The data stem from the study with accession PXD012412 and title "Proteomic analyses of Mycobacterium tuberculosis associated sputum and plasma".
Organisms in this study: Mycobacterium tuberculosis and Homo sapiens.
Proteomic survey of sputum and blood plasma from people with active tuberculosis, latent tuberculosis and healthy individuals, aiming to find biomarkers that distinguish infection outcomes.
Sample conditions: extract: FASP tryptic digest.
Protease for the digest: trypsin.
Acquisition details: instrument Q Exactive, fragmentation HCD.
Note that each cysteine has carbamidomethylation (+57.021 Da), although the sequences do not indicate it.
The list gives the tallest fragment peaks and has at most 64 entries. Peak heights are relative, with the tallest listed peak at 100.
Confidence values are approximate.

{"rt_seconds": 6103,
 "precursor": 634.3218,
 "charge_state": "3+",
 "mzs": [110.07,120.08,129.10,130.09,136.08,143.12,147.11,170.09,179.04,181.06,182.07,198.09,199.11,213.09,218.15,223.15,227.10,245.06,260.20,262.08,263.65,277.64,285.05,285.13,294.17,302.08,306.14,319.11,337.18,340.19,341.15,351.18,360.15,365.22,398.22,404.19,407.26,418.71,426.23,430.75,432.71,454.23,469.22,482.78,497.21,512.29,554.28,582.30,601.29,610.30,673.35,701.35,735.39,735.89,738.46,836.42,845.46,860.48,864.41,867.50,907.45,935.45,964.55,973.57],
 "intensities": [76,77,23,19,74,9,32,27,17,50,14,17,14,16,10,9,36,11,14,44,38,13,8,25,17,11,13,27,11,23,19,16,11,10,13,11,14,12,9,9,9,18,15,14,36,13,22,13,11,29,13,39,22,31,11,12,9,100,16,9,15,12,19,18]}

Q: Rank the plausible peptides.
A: NM(+15.99)GLPDFHIPENLFLK (0.99)

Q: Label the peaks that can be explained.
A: 110.07 is imm H | 120.08 is imm F | 129.10 is y1-H2O | 130.09 is y1-NH3 | 147.11 is y1 | 198.09 is b2-CH4SO | 245.06 is b2-NH3 | 260.20 is y2 | 262.08 is b2 | 302.08 is b3-NH3 | 319.11 is b3 | 340.19 is internal-IPE | 341.15 is internal-PEN | 360.15 is internal-PDF | 398.22 is internal-FHI | 407.26 is y3 | 430.75 is y7^2+ | 454.23 is internal-IPEN | 497.21 is internal-PDFH | 601.29 is internal-PENLF | 610.30 is internal-PDFHI | 735.39 is y12^2+ | 735.89 is y12^2+ iso1 | 860.48 is y7 | 973.57 is y8

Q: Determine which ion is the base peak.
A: The ion at m/z 860.48 is y7, corresponding to the last 7 residues (PENLFLK), charge 1+.

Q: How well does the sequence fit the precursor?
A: Error in ppm: -6.2 (calculated m/z 634.3257).